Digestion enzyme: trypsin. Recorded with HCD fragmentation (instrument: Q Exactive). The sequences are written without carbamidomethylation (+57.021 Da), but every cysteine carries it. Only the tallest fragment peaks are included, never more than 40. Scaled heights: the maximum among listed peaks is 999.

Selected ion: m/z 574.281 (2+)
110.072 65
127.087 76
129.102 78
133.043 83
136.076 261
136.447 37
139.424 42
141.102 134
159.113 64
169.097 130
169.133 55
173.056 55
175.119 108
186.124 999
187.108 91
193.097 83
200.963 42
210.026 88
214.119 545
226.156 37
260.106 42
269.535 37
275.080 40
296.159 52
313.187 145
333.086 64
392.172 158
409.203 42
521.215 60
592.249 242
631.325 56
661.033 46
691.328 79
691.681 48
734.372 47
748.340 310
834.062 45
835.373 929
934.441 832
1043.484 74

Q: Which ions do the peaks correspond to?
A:
m/z 133.043: imm. C(cam)
m/z 159.113: internal VS-CO
m/z 169.097: internal VS-H2O
m/z 175.119: y1
m/z 186.124: a2
m/z 187.108: internal VS
m/z 214.119: b2
m/z 296.159: b3-NH3
m/z 313.187: b3
m/z 392.172: y3
m/z 521.215: y4
m/z 592.249: y5
m/z 748.340: y7
m/z 835.373: y8
m/z 934.441: y9

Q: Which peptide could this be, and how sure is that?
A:
#1 NVVSGVAEGCR (very high, 99%)

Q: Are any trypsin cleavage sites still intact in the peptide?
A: Missed cleavages: none.